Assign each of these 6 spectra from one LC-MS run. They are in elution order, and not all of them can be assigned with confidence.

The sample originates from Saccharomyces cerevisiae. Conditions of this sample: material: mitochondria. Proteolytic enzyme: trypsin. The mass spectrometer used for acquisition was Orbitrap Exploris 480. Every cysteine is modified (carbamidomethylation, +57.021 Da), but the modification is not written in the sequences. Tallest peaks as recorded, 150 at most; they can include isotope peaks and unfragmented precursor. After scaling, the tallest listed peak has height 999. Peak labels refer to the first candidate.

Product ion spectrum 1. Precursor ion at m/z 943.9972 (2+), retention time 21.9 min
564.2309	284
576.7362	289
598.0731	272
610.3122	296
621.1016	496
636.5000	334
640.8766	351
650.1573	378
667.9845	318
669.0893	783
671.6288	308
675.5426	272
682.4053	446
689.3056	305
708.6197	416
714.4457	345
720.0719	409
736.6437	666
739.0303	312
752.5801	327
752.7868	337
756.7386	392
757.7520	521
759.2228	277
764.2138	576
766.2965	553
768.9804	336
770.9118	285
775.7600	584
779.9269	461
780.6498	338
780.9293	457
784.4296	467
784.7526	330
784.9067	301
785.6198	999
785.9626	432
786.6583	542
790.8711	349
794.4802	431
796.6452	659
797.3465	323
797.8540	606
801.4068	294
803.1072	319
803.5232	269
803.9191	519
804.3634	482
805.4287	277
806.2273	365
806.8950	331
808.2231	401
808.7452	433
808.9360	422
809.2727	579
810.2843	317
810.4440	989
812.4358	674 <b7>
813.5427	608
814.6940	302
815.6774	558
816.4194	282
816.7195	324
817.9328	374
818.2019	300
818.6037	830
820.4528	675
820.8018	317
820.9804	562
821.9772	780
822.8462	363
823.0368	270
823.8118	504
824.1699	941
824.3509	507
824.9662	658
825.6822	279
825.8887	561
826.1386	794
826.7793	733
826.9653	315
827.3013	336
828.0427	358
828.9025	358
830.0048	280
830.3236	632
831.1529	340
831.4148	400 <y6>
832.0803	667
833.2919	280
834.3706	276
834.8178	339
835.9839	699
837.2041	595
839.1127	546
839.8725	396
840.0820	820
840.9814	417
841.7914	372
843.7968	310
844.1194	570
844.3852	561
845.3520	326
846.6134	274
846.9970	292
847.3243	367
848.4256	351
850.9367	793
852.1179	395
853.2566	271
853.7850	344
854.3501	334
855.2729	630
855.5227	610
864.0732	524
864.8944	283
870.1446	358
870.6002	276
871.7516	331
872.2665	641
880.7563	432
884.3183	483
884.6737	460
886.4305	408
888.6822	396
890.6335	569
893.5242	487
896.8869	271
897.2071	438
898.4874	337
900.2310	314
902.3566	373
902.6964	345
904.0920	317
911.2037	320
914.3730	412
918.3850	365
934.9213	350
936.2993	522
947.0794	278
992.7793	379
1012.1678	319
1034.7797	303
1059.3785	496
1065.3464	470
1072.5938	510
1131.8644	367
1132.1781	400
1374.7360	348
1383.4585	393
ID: IDEIVEISRNFFFEK isolated at M+1
Assignment confidence: 25%
Neutral mass: 1885.980 Da (M+1 peak)

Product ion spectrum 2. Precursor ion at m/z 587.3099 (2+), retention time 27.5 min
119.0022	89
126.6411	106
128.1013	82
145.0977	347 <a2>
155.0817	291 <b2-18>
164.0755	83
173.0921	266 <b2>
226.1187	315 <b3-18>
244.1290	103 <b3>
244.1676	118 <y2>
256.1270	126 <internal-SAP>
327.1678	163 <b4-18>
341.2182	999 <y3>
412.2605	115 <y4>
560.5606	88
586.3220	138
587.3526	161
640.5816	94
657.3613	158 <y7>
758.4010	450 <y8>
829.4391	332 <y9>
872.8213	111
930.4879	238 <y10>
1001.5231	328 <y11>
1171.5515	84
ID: ATATATASSAPPK
Assignment confidence: 99%
Molecular formula: C49H84N14O19; Intensity explained: 81%; Cleavages seen: 8 of 12; Neutral mass: 1172.605 Da

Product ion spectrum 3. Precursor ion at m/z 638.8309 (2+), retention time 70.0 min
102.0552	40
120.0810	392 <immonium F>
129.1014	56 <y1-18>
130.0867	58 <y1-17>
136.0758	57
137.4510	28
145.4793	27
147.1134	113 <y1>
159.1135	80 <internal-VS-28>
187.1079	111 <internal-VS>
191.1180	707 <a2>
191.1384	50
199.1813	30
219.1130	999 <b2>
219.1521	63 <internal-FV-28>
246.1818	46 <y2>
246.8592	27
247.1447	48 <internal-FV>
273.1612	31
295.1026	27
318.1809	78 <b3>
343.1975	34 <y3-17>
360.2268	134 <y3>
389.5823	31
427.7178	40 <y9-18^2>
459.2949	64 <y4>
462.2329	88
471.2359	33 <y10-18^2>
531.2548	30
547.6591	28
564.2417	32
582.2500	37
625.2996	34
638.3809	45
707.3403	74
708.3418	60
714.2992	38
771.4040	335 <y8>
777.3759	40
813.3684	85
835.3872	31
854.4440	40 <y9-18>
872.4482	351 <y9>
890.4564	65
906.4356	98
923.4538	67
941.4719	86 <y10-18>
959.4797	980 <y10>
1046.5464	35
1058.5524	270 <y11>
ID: AFVSTGD[Dehydrated]GTVNVK
Assignment confidence: 50%
Lower-ranked matches: AFVSTGDGT[Dehydrated]VNVK - 35%
Same sequence; the site is what is uncertain.
Neutral mass: 1275.647 Da

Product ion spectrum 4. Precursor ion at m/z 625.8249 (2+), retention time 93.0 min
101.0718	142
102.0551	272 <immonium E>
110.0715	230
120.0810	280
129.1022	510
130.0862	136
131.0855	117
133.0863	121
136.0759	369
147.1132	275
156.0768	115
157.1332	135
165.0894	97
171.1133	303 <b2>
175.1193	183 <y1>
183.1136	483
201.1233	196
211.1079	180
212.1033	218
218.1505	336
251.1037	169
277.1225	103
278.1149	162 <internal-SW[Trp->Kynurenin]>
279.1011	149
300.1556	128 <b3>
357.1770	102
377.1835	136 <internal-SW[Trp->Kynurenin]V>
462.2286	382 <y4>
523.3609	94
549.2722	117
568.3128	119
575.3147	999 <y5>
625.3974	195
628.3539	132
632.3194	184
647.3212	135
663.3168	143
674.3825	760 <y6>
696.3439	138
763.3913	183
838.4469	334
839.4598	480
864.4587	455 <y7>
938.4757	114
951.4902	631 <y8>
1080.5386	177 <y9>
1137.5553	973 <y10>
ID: IGESW[Trp->Kynurenin]VITEGR
Assignment confidence: 90%
Molecular formula: C54H87N15O19; Intensity explained: 45%; Cleavages seen: 8 of 10; Neutral mass: 1249.635 Da

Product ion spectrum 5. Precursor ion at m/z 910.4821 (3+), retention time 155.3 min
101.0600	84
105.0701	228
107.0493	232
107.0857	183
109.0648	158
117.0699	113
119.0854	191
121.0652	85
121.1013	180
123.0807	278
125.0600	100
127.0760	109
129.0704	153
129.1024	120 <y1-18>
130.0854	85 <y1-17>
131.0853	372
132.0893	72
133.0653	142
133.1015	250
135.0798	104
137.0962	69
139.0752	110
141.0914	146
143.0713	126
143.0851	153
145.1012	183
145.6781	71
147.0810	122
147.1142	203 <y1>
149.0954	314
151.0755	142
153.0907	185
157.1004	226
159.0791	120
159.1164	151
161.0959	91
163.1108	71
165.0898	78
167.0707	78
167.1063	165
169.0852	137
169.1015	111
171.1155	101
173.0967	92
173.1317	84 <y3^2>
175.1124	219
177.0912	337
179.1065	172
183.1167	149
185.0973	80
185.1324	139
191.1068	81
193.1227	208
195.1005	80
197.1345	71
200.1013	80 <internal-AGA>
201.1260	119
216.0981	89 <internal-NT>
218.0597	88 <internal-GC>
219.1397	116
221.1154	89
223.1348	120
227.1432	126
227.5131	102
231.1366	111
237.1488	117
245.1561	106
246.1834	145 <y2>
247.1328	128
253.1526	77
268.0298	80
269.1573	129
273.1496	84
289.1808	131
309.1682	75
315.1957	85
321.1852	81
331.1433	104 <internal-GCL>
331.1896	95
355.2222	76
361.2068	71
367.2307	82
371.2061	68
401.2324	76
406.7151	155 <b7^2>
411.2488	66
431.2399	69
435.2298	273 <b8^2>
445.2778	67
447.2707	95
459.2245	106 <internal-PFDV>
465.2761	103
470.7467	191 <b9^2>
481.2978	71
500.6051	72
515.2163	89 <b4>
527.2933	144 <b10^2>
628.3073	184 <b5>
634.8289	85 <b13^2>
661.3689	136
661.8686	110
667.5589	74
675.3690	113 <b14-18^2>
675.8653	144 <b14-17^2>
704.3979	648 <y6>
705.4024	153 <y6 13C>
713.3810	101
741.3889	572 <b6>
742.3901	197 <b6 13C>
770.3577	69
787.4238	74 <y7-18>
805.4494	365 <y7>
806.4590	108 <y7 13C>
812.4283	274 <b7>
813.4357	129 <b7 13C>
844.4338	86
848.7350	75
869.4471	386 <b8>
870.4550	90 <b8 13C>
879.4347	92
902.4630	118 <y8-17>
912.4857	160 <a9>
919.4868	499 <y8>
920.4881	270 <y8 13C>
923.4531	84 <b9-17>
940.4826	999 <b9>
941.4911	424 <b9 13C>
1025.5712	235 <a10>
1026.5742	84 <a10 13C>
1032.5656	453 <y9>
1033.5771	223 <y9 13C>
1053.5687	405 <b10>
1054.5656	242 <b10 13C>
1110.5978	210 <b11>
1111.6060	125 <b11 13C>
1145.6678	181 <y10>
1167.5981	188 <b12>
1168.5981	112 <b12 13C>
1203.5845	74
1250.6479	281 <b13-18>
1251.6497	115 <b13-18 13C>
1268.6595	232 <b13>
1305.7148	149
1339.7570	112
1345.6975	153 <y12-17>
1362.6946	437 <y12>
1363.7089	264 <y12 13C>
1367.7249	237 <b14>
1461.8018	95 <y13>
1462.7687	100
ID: [Formyl]-TRNDLIAGAIGGTVGCLLNTPFDVVK
Assignment confidence: 40%
Lower-ranked matches: T[Formyl]RNDLIAGAIGGTVGCLLNTPFDVVK - 25%
Same sequence; the site is what is uncertain.
Neutral mass: 2728.424 Da

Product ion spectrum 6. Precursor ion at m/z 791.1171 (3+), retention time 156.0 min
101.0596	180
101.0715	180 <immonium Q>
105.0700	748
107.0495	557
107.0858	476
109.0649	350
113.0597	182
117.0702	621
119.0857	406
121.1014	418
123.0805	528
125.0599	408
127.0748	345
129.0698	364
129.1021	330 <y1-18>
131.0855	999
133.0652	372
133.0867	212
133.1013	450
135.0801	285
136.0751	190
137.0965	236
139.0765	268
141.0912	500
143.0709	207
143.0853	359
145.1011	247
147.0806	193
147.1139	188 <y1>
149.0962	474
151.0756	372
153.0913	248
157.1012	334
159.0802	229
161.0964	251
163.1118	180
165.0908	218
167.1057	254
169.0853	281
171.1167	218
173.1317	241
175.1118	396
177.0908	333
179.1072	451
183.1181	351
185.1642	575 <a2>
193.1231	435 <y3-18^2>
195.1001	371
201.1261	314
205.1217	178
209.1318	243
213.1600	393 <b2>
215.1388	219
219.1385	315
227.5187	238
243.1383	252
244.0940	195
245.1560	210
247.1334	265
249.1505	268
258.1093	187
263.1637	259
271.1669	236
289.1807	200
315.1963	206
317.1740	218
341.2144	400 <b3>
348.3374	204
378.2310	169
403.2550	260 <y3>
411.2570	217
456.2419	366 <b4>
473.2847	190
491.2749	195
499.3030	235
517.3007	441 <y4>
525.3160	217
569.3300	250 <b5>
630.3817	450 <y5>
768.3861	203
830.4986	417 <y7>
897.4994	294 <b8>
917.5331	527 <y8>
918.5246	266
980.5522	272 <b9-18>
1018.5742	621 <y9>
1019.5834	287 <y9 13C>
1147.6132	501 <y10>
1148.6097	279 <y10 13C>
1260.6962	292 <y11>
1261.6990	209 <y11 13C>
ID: IVQDISQLTLLETSSLINE[Methyl]LK
Assignment confidence: 85%
Molecular formula: C105H183N25O36; Intensity explained: 27%; Cleavages seen: 14 of 20; Neutral mass: 2370.329 Da